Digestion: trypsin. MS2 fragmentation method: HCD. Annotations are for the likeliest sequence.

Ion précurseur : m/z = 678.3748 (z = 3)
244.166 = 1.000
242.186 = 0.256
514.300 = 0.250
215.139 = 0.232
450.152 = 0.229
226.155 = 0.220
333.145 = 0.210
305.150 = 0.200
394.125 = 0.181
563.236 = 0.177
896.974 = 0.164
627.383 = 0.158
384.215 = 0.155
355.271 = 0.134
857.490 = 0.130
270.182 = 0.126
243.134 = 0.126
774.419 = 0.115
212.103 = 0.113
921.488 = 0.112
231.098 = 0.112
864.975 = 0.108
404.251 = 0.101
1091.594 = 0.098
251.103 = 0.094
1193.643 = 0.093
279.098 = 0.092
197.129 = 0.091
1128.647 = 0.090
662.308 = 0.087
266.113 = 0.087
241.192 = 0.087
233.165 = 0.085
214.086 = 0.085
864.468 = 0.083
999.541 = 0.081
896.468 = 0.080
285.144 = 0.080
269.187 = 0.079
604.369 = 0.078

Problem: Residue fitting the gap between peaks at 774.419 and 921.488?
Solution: Gap 147.069: phenylalanine (F), residue mass 147.068.

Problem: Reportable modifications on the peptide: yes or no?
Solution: Yes (oxidation on M12).

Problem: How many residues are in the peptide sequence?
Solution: A total of 19 residues.

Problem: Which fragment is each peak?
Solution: y2 244.166 | y6 514.300 | y7 627.383 | y8 774.419 | y9 921.488 | y11 1091.594 | y17^2 896.468 | b2 242.186 | b3 355.271 | b9 999.541 | y2-H2O 226.155 | y9-CH4SO 857.490 | y12-CH4SO 1128.647 | y17-CH4SO^2 864.468 | y17-CH4SO^2 M+1 864.975 | y17^2 M+1 896.974

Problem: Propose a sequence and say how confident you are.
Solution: IKIENDKTGIFM(ox)IGGGVPK - confident, 99%

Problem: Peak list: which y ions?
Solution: y2, y6, y7, y8, y9, y11 and y17.

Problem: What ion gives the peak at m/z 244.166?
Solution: Peak at m/z 244.166, assigned y2: the last 2 residues (PK), charge 1+.

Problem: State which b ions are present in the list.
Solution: b2, b3 and b9.

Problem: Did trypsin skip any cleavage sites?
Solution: 2, after K2 and K7.